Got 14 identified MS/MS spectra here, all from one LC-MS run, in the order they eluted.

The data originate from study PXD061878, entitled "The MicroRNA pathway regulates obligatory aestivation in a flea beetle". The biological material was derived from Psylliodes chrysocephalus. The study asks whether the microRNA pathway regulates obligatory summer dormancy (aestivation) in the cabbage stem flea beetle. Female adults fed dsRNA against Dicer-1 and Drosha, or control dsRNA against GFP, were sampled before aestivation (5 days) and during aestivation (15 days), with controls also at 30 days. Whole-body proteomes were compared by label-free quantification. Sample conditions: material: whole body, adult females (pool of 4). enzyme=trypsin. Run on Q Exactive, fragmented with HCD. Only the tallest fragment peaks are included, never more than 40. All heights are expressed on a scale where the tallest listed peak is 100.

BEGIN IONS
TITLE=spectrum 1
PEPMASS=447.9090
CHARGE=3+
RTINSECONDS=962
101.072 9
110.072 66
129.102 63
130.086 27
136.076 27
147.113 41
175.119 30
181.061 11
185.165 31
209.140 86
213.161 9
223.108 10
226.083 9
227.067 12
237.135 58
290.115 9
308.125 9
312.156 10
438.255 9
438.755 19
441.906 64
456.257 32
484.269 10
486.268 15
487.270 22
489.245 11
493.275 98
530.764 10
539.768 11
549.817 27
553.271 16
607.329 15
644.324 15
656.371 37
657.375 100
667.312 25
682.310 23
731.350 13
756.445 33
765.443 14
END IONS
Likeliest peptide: QDIGRPEAGATVK
Est. probability: 90%
PTMs: none | Calculated mass: 1340.7048 Da
Fragment assignments:
y10^2: 493.275
precursor-H2O^3: 441.906
y1-H2O: 129.102
y1: 147.113
y9-NH3^2: 456.257
y11^2: 549.817
y1-NH3: 130.086
b5-NH3: 553.271
y12^2: 607.329
b2-NH3: 227.067
b11-H2O^2: 539.768
b10-H2O^2: 489.245
y10-H2O^2: 484.269
b2-H2O: 226.083
a1: 101.072

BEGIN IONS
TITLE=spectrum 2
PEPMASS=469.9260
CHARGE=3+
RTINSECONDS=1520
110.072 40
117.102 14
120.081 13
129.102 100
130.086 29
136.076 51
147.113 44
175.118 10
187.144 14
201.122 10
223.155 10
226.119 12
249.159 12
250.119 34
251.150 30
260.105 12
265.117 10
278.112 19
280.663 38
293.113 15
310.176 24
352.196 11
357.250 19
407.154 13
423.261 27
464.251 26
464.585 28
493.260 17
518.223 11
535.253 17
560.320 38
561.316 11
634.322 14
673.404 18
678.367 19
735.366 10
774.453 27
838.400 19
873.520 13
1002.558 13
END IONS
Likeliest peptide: KNYEVTIHLYK
Est. probability: 99%
PTMs: none | Calculated mass: 1406.7558 Da
Fragment assignments:
y1-H2O: 129.102
immonium Y: 136.076
y1: 147.113
immonium H: 110.072
y4^2: 280.663
y4: 560.320
internal NY-CO: 250.119
internal IH: 251.150
y1-NH3: 130.086
precursor-NH3^3 isotope: 464.585
y6: 774.453
y3: 423.261
precursor-NH3^3: 464.251
y2: 310.176
internal NY: 278.112
y5: 673.404
b8^2: 493.260
b4: 535.253
internal YE: 293.113
b5: 634.322
y8: 1002.558
internal NYE: 407.154
y7: 873.520
b2-NH3: 226.119
internal TIH: 352.196
b4-NH3: 518.223
internal YE-CO: 265.117
internal IH-CO: 223.155
b6: 735.366
internal VT: 201.122

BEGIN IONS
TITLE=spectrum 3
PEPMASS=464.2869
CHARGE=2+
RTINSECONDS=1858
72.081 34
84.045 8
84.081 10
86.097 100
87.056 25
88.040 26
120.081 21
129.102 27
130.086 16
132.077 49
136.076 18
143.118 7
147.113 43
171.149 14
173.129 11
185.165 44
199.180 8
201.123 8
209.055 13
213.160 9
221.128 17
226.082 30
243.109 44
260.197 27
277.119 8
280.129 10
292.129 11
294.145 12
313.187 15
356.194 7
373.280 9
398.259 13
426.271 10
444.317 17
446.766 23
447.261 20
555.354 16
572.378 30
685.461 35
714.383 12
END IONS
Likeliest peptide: NQIQALLK
Est. probability: 99%
PTMs: none | Calculated mass: 926.5549 Da
Fragment assignments:
immonium L/I: 86.097
b2: 243.109
y1: 147.113
y6: 685.461
y5: 572.378
b2-NH3: 226.082
y1-H2O: 129.102
y2: 260.197
a1: 87.056
y4: 444.317
y5-NH3: 555.354
y1-NH3: 130.086
internal IQA: 313.187
internal IQAL: 426.271
immonium K-NH3: 84.081
y3: 373.280
immonium Q-NH3: 84.045
b3: 356.194

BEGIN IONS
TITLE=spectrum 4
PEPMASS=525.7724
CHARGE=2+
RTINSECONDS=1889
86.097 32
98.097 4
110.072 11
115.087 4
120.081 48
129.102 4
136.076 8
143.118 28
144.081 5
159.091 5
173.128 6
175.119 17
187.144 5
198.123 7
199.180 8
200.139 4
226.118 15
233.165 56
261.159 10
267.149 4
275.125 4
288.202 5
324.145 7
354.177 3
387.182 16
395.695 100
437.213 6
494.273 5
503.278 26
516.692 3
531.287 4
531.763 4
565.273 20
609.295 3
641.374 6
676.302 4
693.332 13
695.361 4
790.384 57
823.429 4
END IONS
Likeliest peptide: FLPQQFDR
Est. probability: 99%
PTMs: none | Calculated mass: 1049.5294 Da
Fragment assignments:
y6^2: 395.695
y6: 790.384
a2: 233.165
immonium F: 120.081
immonium L/I: 86.097
y4: 565.273
y1: 175.119
y6-NH3^2: 387.182
internal PQ: 226.118
y5: 693.332
b2: 261.159
internal PQ-CO: 198.123
y3: 437.213
y5-NH3: 676.302
internal PQQ: 354.177

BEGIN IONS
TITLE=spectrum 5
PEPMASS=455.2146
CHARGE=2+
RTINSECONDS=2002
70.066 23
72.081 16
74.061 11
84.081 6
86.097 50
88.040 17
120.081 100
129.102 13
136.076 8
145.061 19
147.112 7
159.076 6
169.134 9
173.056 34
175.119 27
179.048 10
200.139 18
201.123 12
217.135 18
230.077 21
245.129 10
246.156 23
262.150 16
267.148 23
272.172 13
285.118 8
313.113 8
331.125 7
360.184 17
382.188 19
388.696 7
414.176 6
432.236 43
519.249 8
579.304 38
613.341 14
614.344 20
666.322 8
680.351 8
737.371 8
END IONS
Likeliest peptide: DGGTFWAR
Est. probability: 99%
PTMs: none | Calculated mass: 908.4141 Da
Fragment assignments:
immonium F: 120.081
y3: 432.236
y4: 579.304
b2: 173.056
y1: 175.119
y2: 246.156
b3: 230.077
a2: 145.061
a1: 88.040
y6-H2O^2: 360.184
immonium T: 74.061
y6: 737.371
y5: 680.351
b4-H2O: 313.113
y7-H2O^2: 388.696
b4: 331.125
internal GT: 159.076

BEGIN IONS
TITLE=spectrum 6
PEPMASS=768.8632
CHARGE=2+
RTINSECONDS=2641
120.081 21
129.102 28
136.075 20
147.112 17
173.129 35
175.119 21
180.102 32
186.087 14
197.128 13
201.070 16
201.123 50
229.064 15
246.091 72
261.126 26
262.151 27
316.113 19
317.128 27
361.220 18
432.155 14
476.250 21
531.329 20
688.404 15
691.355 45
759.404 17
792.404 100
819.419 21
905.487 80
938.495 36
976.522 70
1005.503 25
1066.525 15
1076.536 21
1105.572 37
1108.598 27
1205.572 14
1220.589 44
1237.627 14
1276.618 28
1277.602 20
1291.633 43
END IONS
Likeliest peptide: MNADEALTC[+57.0215]GLVSR
Est. probability: 99%
PTMs: carbamidomethylation on C9 | Calculated mass: 1535.7072 Da
Fragment assignments:
y7: 792.404
y8: 905.487
b2: 246.091
y9: 976.522
y6: 691.355
y11: 1220.589
y12: 1291.633
y10: 1105.572
b3: 317.128
y2: 262.151
y1: 175.119
y5: 531.329
internal ADE: 316.113
y3: 361.220
b2-NH3: 229.064
b4: 432.155
internal NA: 186.087

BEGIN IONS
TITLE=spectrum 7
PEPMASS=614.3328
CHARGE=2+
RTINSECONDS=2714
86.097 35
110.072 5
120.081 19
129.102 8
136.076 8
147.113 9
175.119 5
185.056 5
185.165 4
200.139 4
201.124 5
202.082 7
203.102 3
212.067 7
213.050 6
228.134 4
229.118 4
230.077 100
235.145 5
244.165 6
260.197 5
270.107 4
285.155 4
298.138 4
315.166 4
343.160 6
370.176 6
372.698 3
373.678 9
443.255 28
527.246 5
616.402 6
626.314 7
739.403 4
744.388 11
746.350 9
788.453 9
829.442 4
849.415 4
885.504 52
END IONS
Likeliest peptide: DNLPGDSGLVLK
Est. probability: 99%
PTMs: none | Calculated mass: 1226.6507 Da
Fragment assignments:
b2: 230.077
y9: 885.504
immonium L/I: 86.097
y9^2: 443.255
y8: 788.453
y1: 147.113
y1-H2O: 129.102
a2: 202.082
b2-H2O: 212.067
b2-NH3: 213.050
b3: 343.160
y6: 616.402
internal PGDSGL: 527.246
y2: 260.197
internal PGD: 270.107
internal NL: 228.134
internal NL-CO: 200.139
a3: 315.166

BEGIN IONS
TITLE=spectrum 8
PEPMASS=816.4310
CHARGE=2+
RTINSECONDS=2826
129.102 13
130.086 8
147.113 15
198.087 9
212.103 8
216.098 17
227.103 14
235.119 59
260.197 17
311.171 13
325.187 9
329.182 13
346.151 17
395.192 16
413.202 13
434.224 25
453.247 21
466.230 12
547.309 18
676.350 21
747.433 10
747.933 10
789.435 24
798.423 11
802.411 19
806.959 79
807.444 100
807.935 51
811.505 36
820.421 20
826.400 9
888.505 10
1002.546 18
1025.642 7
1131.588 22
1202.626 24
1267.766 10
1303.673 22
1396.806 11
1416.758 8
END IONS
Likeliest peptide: QSLTAENVIEIGTEK
Est. probability: 99%
PTMs: none | Calculated mass: 1630.8414 Da
Fragment assignments:
y4: 434.224
y11: 1202.626
y7: 789.435
y10: 1131.588
y12: 1303.673
y6: 676.350
y9: 1002.546
y5: 547.309
b2: 216.098
y1: 147.113
y1-H2O: 129.102
b4-NH3: 413.202
b3: 329.182
b3-H2O: 311.171
y8: 888.505
b2-H2O: 198.087
b8-NH3: 826.400
y1-NH3: 130.086
y13: 1416.758
Probably co-isolated: HPELETIPNLQVIK [z=2] - b2 235.119, y2 260.197, y7 811.505, b7 820.421, y9 1025.642, y11 1267.766, y12 1396.806

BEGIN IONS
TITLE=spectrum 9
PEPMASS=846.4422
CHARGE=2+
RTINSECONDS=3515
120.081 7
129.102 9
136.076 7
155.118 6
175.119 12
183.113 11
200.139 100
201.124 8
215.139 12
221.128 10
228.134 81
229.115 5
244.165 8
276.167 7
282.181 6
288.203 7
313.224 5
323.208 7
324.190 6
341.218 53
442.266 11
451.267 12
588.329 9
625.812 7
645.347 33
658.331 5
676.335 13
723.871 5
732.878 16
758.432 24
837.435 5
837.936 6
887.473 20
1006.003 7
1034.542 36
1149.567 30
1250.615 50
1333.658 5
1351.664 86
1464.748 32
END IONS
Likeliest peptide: NLLTTDFEIGHYIR
Est. probability: 99%
PTMs: none | Calculated mass: 1690.8679 Da
Fragment assignments:
a2: 200.139
y11: 1351.664
b2: 228.134
b3: 341.218
y10: 1250.615
y8: 1034.542
y5: 645.347
y12: 1464.748
y9: 1149.567
y6: 758.432
y7: 887.473
y12^2: 732.878
y11^2: 676.335
y1: 175.119
y3: 451.267
internal LT: 215.139
b4: 442.266
y4: 588.329
y10^2: 625.812
y2: 288.203
b3-H2O: 323.208
immonium F: 120.081
immonium Y: 136.076
precursor-H2O^2 isotope: 837.936
b3-NH3: 324.190
precursor-H2O^2: 837.435
a3: 313.224
y11-H2O: 1333.658
y12-H2O^2: 723.871

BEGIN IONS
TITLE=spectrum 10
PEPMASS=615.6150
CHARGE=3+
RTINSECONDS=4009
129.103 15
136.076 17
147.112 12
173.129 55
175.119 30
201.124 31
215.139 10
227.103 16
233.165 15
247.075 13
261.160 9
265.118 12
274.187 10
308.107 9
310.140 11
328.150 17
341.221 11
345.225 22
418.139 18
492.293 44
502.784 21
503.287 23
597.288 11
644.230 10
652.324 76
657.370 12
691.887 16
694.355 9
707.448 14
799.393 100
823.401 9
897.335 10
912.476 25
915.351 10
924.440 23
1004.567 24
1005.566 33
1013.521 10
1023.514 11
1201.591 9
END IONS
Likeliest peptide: MDGNPETSTLFC[+57.0215]FAVR
Est. probability: 99%
PTMs: carbamidomethylation on C12 | Calculated mass: 1843.8233 Da
Fragment assignments:
y6: 799.393
y5: 652.324
y4: 492.293
y1: 175.119
y7: 912.476
y3: 345.225
b4: 418.139
internal PET: 328.150
internal PE: 227.103
internal LF-CO: 233.165
b2: 247.075
internal PET-H2O: 310.140
y2: 274.187
b9-H2O: 915.351
internal TL: 215.139
y8: 1013.521
b6: 644.230
internal FC[+57.0215]: 308.107
internal LF: 261.160

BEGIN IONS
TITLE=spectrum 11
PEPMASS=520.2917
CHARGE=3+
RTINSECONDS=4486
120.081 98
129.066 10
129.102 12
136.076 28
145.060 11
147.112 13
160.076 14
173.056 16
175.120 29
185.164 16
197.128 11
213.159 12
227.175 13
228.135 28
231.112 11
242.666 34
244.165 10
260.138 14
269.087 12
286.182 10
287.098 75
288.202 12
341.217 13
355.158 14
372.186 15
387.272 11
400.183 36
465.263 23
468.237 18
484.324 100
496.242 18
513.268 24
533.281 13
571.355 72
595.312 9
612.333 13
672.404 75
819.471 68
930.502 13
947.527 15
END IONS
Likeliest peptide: DGNILVQFTSPVIR
Est. probability: 99%
PTMs: none | Calculated mass: 1557.8515 Da
Fragment assignments:
y4: 484.324
immonium F: 120.081
y6: 672.404
b3: 287.098
y5: 571.355
y7: 819.471
b4: 400.183
y4^2: 242.666
y1: 175.120
internal NI: 228.135
b5: 513.268
y8-H2O^2: 465.263
b5-NH3: 496.242
internal LV-CO: 185.164
b2: 173.056
y8: 947.527
a4: 372.186
internal IL: 227.175
b6: 612.333
internal NIL: 341.217
y8-NH3: 930.502
internal LV: 213.159
b3-H2O: 269.087
y2: 288.202
a2: 145.060
internal PV: 197.128
y3: 387.272
y5^2: 286.182
b6-NH3: 595.312

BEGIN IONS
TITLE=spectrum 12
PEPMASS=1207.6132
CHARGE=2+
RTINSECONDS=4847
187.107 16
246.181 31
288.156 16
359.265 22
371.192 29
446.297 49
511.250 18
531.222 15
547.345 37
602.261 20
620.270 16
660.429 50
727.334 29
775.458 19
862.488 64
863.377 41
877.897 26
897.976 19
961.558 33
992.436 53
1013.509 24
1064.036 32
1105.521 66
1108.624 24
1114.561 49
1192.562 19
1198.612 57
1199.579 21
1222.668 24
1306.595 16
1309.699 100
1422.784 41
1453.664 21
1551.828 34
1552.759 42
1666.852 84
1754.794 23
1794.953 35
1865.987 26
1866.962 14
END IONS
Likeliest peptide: SVTTC[+57.0215]AKDEISNFVSDLTSLVK
Est. probability: 99%
PTMs: carbamidomethylation on C5 | Calculated mass: 2413.2047 Da
Fragment assignments:
y12: 1309.699
y15: 1666.852
b10: 1105.521
y8: 862.488
precursor-H2O^2: 1198.612
b9: 992.436
y6: 660.429
y20^2: 1114.561
y4: 446.297
y13: 1422.784
y5: 547.345
y16: 1794.953
y14: 1551.828
y9: 961.558
y19^2: 1064.036
y2: 246.181
b4-H2O: 371.192
b13^2: 727.334
y17: 1865.987
b16^2: 877.897
y18^2: 1013.509
y10: 1108.624
y11: 1222.668
b16: 1754.794
y3: 359.265
b13: 1453.664
b6-H2O: 602.261
b11: 1192.562
y16^2: 897.976
y7: 775.458
b12: 1306.595
b6: 620.270
b3: 288.156
b2: 187.107
b5-H2O: 531.222

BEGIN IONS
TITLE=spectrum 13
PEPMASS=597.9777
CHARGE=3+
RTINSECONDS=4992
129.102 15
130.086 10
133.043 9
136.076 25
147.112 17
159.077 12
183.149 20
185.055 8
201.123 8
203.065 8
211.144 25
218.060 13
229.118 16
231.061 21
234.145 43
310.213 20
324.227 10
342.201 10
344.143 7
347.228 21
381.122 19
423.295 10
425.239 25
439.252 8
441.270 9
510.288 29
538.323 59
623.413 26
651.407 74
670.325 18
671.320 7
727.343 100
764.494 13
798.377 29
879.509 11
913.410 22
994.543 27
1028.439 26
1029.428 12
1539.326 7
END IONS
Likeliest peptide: LPIVDLLDDAGC[+57.0215]YLSK
Est. probability: 98%
PTMs: carbamidomethylation on C12 | Calculated mass: 1790.9124 Da
Fragment assignments:
y6: 727.343
b6: 651.407
b5: 538.323
y2: 234.145
y7: 798.377
y4: 510.288
b9: 994.543
a6: 623.413
y9: 1028.439
internal PIVD: 425.239
immonium Y: 136.076
b2: 211.144
y8: 913.410
y3: 347.228
internal DD: 231.061
a2: 183.149
internal PIV: 310.213
internal GC[+57.0215]Y: 381.122
y5: 670.325
y1: 147.112
internal DL: 229.118
y1-H2O: 129.102
b7: 764.494
internal GC[+57.0215]: 218.060
b8: 879.509
b4: 423.295
internal DLL: 342.201
y1-NH3: 130.086
b3: 324.227
internal IVDL: 441.270
immonium C(cam): 133.043
internal LS: 201.123
internal DD-CO: 203.065
internal LDD: 344.143

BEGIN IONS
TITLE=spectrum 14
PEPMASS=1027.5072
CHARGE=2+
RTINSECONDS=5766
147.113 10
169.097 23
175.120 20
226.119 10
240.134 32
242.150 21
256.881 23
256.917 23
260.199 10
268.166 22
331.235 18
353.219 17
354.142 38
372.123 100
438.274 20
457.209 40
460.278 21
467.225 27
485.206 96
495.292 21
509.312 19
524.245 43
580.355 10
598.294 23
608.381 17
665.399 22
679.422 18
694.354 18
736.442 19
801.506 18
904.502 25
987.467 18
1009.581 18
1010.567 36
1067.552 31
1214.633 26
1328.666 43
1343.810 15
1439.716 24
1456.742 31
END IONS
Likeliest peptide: [-17.0265]-QMELLQNFYETTLEALK
Est. probability: 99%
PTMs: cyclisation to pyroglutamate on the N-terminus | Calculated mass: 2053.0078 Da
Fragment assignments:
b3: 372.123
b4: 485.206
y11: 1328.666
y12: 1456.742
y9: 1067.552
y10: 1214.633
y8: 904.502
y12-NH3: 1439.716
b5: 598.294
internal LQ: 242.150
y4: 460.278
b8: 987.467
y3: 331.235
y1: 147.113
y2: 260.199